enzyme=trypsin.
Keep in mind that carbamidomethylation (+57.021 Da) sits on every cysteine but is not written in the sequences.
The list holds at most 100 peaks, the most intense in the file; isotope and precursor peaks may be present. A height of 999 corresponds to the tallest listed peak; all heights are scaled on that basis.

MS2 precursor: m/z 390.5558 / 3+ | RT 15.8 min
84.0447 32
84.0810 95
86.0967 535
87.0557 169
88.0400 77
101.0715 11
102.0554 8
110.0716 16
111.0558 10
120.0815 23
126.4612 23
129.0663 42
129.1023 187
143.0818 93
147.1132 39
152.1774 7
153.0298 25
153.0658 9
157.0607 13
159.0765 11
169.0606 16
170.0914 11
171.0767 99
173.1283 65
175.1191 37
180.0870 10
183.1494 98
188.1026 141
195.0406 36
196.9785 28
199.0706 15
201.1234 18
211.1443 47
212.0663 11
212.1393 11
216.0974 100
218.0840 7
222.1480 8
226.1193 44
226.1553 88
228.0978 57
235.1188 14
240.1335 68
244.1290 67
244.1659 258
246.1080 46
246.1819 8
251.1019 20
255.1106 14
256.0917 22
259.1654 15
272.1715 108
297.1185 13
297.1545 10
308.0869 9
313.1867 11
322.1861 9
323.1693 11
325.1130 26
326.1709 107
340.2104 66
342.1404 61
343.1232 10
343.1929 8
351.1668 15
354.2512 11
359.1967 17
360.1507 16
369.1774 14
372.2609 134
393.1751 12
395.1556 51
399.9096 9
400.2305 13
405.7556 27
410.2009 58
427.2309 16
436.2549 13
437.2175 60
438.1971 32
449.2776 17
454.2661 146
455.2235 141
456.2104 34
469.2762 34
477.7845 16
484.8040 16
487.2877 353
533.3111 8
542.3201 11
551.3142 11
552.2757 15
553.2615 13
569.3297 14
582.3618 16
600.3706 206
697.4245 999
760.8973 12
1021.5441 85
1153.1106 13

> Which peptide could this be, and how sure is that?
NTGSLPLDKPK (very strong, 99%)

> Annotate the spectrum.
147.1132 y1
244.1659 y2
372.2609 y3
487.2877 y4
600.3706 y5
697.4245 y6
405.7556 y7(2+)
449.2776 y8(2+)
477.7845 y9(2+)
216.0974 b2
360.1507 b4
129.1023 y1-H2O
226.1553 y2-H2O
354.2512 y3-H2O
469.2762 y4-H2O
582.3618 y5-H2O
340.2104 y6-H2O(2+)
199.0706 b2-NH3
255.1106 b3-H2O
256.0917 b3-NH3
342.1404 b4-H2O
343.1232 b4-NH3
455.2235 b5-H2O
456.2104 b5-NH3
552.2757 b6-H2O
553.2615 b6-NH3
87.0557 a1
188.1026 a2
159.0765 TG internal
173.1283 SL-CO internal
183.1494 LP-CO internal
201.1234 SL internal
211.1443 LP internal
228.0978 TGS-H2O internal
244.1290 DK internal
246.1080 TGS internal
326.1709 PLD internal
454.2661 PLDK internal
84.0810 immonium K-NH3
86.0967 immonium L/I
88.0400 immonium D

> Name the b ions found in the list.
b2 and b4.

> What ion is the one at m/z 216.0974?
Assignment for m/z 216.0974: b2, i.e. the first 2 residues (NT), charge 1+.

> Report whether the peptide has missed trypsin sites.
None present.